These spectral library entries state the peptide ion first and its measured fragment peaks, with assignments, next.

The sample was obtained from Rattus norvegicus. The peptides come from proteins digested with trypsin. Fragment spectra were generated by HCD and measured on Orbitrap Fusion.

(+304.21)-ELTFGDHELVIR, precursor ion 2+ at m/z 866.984
> mz:173.501; int:148
> mz:175.119; int:279; label:y(1)
> mz:183.149; int:38
> mz:230.170; int:170
> mz:233.181; int:49
> mz:267.109; int:48; label:HE internal
> mz:288.203; int:60; label:y(2)
> mz:305.215; int:139; label:cleaved tag
> mz:362.182; int:46
> mz:364.252; int:39
> mz:387.272; int:45; label:y(3)
> mz:392.247; int:262
> mz:406.262; int:54; label:a(1)
> mz:434.257; int:275; label:b(1)
> mz:451.320; int:106
> mz:461.304; int:59
> mz:479.261; int:62; label:HELV internal
> mz:500.356; int:224; label:y(4)
> mz:508.341; int:95
> mz:519.346; int:77; label:a(2)
> mz:538.789; int:73
> mz:547.341; int:97; label:b(2)
> mz:552.786; int:148; label:b(7) 2+
> mz:560.373; int:130
> mz:561.299; int:115
> mz:602.383; int:95
> mz:603.309; int:60
> mz:617.307; int:396; label:b(8) 2+
> mz:636.401; int:39
> mz:648.389; int:90; label:b(3)
> mz:673.849; int:218; label:b(9) 2+
> mz:701.451; int:123
> mz:723.432; int:104
> mz:749.431; int:63; label:y(6)-NH3
> mz:766.457; int:999; label:y(6)
> mz:800.357; int:39
> mz:800.520; int:107
> mz:818.017; int:43
> mz:818.518; int:202
> mz:819.019; int:400
> mz:836.516; int:76
> mz:844.970; int:37
> mz:857.977; int:57; label:prec-H2O 2+
> mz:935.584; int:67
> mz:938.505; int:57; label:y(8)
> mz:967.506; int:192; label:b(6)
> mz:1085.572; int:52; label:y(9)
> mz:1186.621; int:71; label:y(10)
> mz:1233.614; int:39; label:b(8)
> mz:1245.793; int:72
> mz:1299.705; int:115; label:y(11)
> mz:1476.891; int:66
> mz:1479.907; int:55
> mz:1480.911; int:63
> mz:1481.912; int:71
> mz:1503.793; int:38
> mz:1554.801; int:40
> mz:1558.813; int:52
> mz:1560.817; int:42
> mz:1571.815; int:89
> mz:1572.818; int:261
> mz:1575.827; int:170
> mz:1576.832; int:211
> mz:1577.836; int:265
Estimated confidence: secure, 99%

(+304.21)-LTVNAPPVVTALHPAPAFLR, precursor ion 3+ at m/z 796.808
> mz:120.081; int:70; label:imm F
> mz:136.076; int:48
> mz:141.102; int:41; label:AP-CO internal
> mz:169.097; int:78; label:AP internal
> mz:169.133; int:45
> mz:173.501; int:209
> mz:175.119; int:170; label:y(1)
> mz:214.118; int:58; label:VN internal
> mz:230.170; int:76
> mz:233.180; int:41
> mz:235.119; int:50; label:HP internal
> mz:251.150; int:41; label:LH internal
> mz:266.186; int:144
> mz:288.145; int:48
> mz:294.181; int:270; label:PPV internal
> mz:300.705; int:62
> mz:305.080; int:45
> mz:305.214; int:108; label:cleaved tag
> mz:316.165; int:80; label:PAF internal
> mz:337.187; int:46; label:PAPA internal
> mz:365.254; int:52
> mz:366.732; int:170
> mz:390.303; int:75; label:a(1)
> mz:393.249; int:181; label:PPVV internal
> mz:402.251; int:300
> mz:418.298; int:282; label:b(1)
> mz:429.249; int:38; label:PAFL internal
> mz:445.753; int:70
> mz:450.777; int:232
> mz:451.319; int:146
> mz:454.758; int:57; label:y(8) 2+
> mz:476.286; int:187
> mz:494.297; int:67; label:PPVVT internal
> mz:499.303; int:91
> mz:501.335; int:58; label:b(2)-H2O
> mz:519.346; int:215; label:b(2)
> mz:547.323; int:42
> mz:548.837; int:42
> mz:564.403; int:66
> mz:565.334; int:47; label:PPVVTA internal
> mz:586.334; int:64; label:y(5)-NH3
> mz:590.419; int:40; label:a(3)
> mz:600.404; int:50; label:b(3)-H2O
> mz:603.361; int:157; label:y(5)
> mz:614.365; int:39
> mz:618.414; int:197; label:b(3)
> mz:674.398; int:48; label:y(6)
> mz:732.457; int:447; label:b(4)
> mz:754.424; int:55; label:y(7)-NH3
> mz:771.450; int:999; label:y(7)
> mz:775.499; int:93; label:a(5)
> mz:793.964; int:97
> mz:803.494; int:966; label:b(5)
> mz:858.415; int:47
> mz:908.509; int:317; label:y(8)
> mz:1021.593; int:88; label:y(9)
> mz:1092.630; int:79; label:y(10)
> mz:1096.670; int:58; label:b(8)
> mz:1193.678; int:142; label:y(11)
> mz:1292.745; int:80; label:y(12)
> mz:1488.869; int:79; label:y(14)
> mz:1489.870; int:120; label:y(14) M+1
> mz:1585.920; int:57; label:y(15)
> mz:1586.924; int:97; label:y(15) M+1
Estimated confidence: secure, 99%

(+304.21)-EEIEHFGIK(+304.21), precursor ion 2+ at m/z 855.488
> mz:173.502; int:147
> mz:175.119; int:76
> mz:179.170; int:59
> mz:230.170; int:577
> mz:232.177; int:105
> mz:233.180; int:263
> mz:267.109; int:46; label:EH internal
> mz:305.214; int:434; label:cleaved tag
> mz:322.241; int:50
> mz:323.225; int:101
> mz:388.288; int:96
> mz:406.262; int:103; label:a(1)
> mz:420.241; int:246
> mz:434.257; int:476; label:b(1)
> mz:451.320; int:999; label:y(1)
> mz:455.241; int:59; label:HFGI internal
> mz:471.746; int:68; label:b(5) 2+
> mz:533.325; int:92
> mz:535.304; int:108; label:a(2)
> mz:563.299; int:790; label:b(2)
> mz:564.404; int:211; label:y(2)
> mz:573.790; int:58; label:b(7) 2+
> mz:616.335; int:49
> mz:620.420; int:45
> mz:621.425; int:845; label:y(3)
> mz:648.389; int:205; label:a(3)
> mz:676.383; int:394; label:b(3)
> mz:676.431; int:49
> mz:681.398; int:102
> mz:699.408; int:45
> mz:713.324; int:46
> mz:745.418; int:51
> mz:750.435; int:66
> mz:768.494; int:645; label:y(4)
> mz:777.431; int:80; label:a(4)
> mz:787.366; int:62
> mz:805.426; int:964; label:b(4)
> mz:846.483; int:88; label:prec-H2O 2+
> mz:905.553; int:483; label:y(5)
> mz:914.489; int:307; label:a(5)
> mz:934.431; int:51
> mz:942.484; int:748; label:b(5)
> mz:1016.585; int:64; label:y(6)-H2O
> mz:1034.594; int:164; label:y(6)
> mz:1061.557; int:173; label:a(6)
> mz:1089.553; int:368; label:b(6)
> mz:1146.575; int:286; label:b(7)
> mz:1147.680; int:87; label:y(7)
> mz:1231.666; int:81; label:a(8)
> mz:1259.658; int:166; label:b(8)
> mz:1276.721; int:59; label:y(8)
> mz:1399.735; int:56
> mz:1405.763; int:82
> mz:1477.799; int:52
> mz:1480.809; int:87
> mz:1532.818; int:68
> mz:1536.831; int:58
> mz:1537.836; int:105
> mz:1548.833; int:226
> mz:1549.836; int:366
> mz:1551.842; int:241
> mz:1552.845; int:252
> mz:1553.847; int:335
> mz:1554.852; int:520
Estimated confidence: secure, 99%

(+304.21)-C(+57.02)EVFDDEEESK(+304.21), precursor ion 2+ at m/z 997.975
> mz:173.150; int:118
> mz:173.497; int:194
> mz:173.502; int:352
> mz:175.119; int:179
> mz:179.170; int:96
> mz:230.170; int:999
> mz:232.177; int:273
> mz:233.180; int:354
> mz:248.193; int:122
> mz:305.215; int:803; label:cleaved tag
> mz:323.225; int:189
> mz:348.257; int:267
> mz:374.235; int:96
> mz:376.252; int:330
> mz:388.288; int:178
> mz:392.248; int:140
> mz:406.263; int:100
> mz:437.250; int:210; label:a(1)
> mz:451.320; int:985; label:y(1)
> mz:465.245; int:444; label:b(1)
> mz:489.337; int:152
> mz:490.339; int:200
> mz:538.352; int:643; label:y(2)
> mz:548.373; int:188
> mz:566.293; int:298; label:a(2)
> mz:594.288; int:944; label:b(2)
> mz:617.396; int:108
> mz:618.398; int:181
> mz:665.361; int:177; label:a(3)
> mz:665.897; int:339
> mz:667.394; int:357; label:y(3)
> mz:693.356; int:518; label:b(3)
> mz:749.446; int:110
> mz:778.427; int:104; label:y(4)-H2O
> mz:796.436; int:118; label:y(4)
> mz:840.426; int:122; label:b(4)
> mz:841.427; int:133
> mz:893.483; int:102
> mz:901.997; int:136
> mz:902.495; int:865
> mz:925.481; int:324; label:y(5)
> mz:942.019; int:247
> mz:955.451; int:391; label:b(5)
> mz:967.515; int:219
> mz:989.475; int:187; label:prec-NH3 2+
> mz:1008.337; int:92
> mz:1021.509; int:128
> mz:1040.506; int:252; label:y(6)
> mz:1041.509; int:295; label:y(6) M+1
> mz:1070.477; int:349; label:b(6)
> mz:1156.532; int:136
> mz:1199.516; int:127; label:b(7)
> mz:1200.523; int:205
> mz:1302.597; int:102; label:y(8)
> mz:1303.606; int:208
> mz:1329.562; int:173
> mz:1330.786; int:109
> mz:1458.612; int:119
> mz:1589.540; int:89
> mz:1691.750; int:95
> mz:1834.822; int:112
> mz:1835.816; int:239
> mz:1838.828; int:230
> mz:1840.833; int:333
Estimated confidence: secure, 99%

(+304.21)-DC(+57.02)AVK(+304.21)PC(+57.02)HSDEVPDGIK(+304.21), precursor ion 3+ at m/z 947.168
> mz:173.499; int:149
> mz:175.119; int:38
> mz:230.170; int:249
> mz:232.177; int:71
> mz:233.180; int:108
> mz:270.108; int:35; label:PDG internal
> mz:305.215; int:253; label:cleaved tag
> mz:348.257; int:51
> mz:388.288; int:144
> mz:420.241; int:157; label:b(1)
> mz:451.320; int:344; label:y(1)
> mz:468.277; int:50
> mz:508.342; int:82
> mz:564.403; int:44; label:y(2)
> mz:568.237; int:33
> mz:577.846; int:48
> mz:580.273; int:37; label:b(2)
> mz:583.305; int:99
> mz:591.843; int:239; label:b(5) 2+
> mz:621.425; int:382; label:y(3)
> mz:623.314; int:46; label:a(3)
> mz:624.357; int:115
> mz:624.858; int:148
> mz:651.309; int:135; label:b(3)
> mz:712.347; int:106
> mz:714.901; int:42
> mz:715.412; int:999
> mz:718.478; int:165
> mz:720.384; int:66; label:b(7) 2+
> mz:722.382; int:55; label:a(4)
> mz:726.251; int:51; label:PC(+57.02)HSDE internal
> mz:736.453; int:50; label:y(4)
> mz:750.377; int:166; label:b(4)
> mz:774.916; int:95
> mz:788.915; int:93; label:b(8) 2+
> mz:825.319; int:54
> mz:829.479; int:52
> mz:832.428; int:58; label:b(9) 2+
> mz:832.503; int:33
> mz:833.505; int:651; label:y(5)
> mz:834.413; int:40
> mz:847.519; int:42
> mz:883.474; int:54
> mz:889.943; int:194; label:b(10) 2+
> mz:898.981; int:41
> mz:922.482; int:40
> mz:932.573; int:60; label:y(6)
> mz:940.466; int:72
> mz:954.465; int:227; label:b(11) 2+
> mz:962.547; int:39
> mz:989.999; int:85
> mz:1004.000; int:152; label:b(12) 2+
> mz:1022.539; int:37
> mz:1026.554; int:33
> mz:1027.564; int:46
> mz:1061.616; int:45; label:y(7)
> mz:1110.039; int:52; label:b(14) 2+
> mz:1125.610; int:36
> mz:1182.677; int:123; label:b(5)
> mz:1263.675; int:39; label:y(9)
> mz:1269.679; int:123
> mz:1273.696; int:65
> mz:1274.698; int:125
> mz:1339.682; int:49
Estimated confidence: secure, 99%